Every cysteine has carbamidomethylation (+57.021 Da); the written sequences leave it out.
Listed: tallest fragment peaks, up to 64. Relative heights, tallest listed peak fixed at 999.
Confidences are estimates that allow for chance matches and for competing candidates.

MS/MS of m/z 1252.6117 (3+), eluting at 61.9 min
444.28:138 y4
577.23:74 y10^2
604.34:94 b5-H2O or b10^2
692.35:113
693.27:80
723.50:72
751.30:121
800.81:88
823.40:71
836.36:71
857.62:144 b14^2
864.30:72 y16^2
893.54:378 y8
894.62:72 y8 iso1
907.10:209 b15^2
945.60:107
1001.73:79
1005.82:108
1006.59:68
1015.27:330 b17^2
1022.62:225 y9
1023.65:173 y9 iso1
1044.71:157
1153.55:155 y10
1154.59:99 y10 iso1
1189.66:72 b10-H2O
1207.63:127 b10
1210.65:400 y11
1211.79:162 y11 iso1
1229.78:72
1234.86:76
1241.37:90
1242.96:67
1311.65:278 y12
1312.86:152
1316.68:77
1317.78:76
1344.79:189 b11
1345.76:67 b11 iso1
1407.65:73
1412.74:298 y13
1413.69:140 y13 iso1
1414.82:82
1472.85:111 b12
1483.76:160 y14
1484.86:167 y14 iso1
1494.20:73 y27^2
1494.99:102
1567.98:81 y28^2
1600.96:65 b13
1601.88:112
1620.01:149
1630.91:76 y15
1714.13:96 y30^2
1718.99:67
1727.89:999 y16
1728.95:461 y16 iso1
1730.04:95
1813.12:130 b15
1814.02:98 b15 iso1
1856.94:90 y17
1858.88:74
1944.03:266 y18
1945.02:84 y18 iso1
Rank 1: TLDEYFPNKVHQQIVSEPFATTGMEGNYDVVAR, 99%
Theoretical neutral mass: 3754.7937 Da | Precursor mass error: +5.2 ppm | Matched intensity: 73% | Bond coverage: 20 of 32 | Precursor neutral mass: 3754.813 Da

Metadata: Sampled organism(s): Cutibacterium granulosum DSM 20700. Protein digestion was performed with trypsin. Setup: Orbitrap Fusion Lumos, CID. Expect fragment mass errors of up to 0.5 m/z.